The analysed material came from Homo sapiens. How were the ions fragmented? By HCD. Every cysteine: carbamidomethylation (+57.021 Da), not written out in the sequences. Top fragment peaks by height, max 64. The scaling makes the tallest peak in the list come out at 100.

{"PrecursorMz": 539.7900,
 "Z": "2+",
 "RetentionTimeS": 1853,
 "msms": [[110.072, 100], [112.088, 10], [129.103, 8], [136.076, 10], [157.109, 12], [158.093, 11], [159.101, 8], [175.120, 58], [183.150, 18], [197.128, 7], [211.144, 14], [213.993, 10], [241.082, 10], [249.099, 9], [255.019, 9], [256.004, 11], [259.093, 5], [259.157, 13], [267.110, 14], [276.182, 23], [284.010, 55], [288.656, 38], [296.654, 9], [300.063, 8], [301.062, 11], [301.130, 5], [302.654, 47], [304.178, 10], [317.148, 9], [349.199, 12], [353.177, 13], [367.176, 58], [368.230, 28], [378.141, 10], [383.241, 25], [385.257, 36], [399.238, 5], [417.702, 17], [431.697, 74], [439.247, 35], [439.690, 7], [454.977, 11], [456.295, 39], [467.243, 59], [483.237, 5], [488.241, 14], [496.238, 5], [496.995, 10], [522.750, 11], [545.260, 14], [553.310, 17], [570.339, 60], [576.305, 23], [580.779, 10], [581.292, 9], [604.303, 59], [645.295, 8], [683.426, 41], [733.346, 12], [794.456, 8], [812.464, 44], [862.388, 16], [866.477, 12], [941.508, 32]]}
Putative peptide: HEELNAPIR
Estimated confidence: very likely
Modifications: none
Chemical formula: C46H75N15O15
Monoisotopic mass: 1077.5567 Da
Precursor error: +8.1 ppm
Explained intensity: 38%
From protein: Splicing factor C9orf78 (C9orf78, Q9NZ63)
Protein positions: 229-237
Protein's organism: Homo sapiens
Ion assignments: {"y1": 175.120, "y3": 385.257, "y4": 456.295, "y5": 570.339, "y6": 683.426, "y7": 812.464, "y8": 941.508, "b2": 267.110, "y1-H2O": 157.109, "y1-NH3": 158.093, "y3-NH3": 368.230, "y5-NH3": 553.310, "y7-H2O": 794.456, "b2-H2O": 249.099, "b3-H2O": 378.141, "H immonium": 110.072, "R-NH3 immonium": 112.088}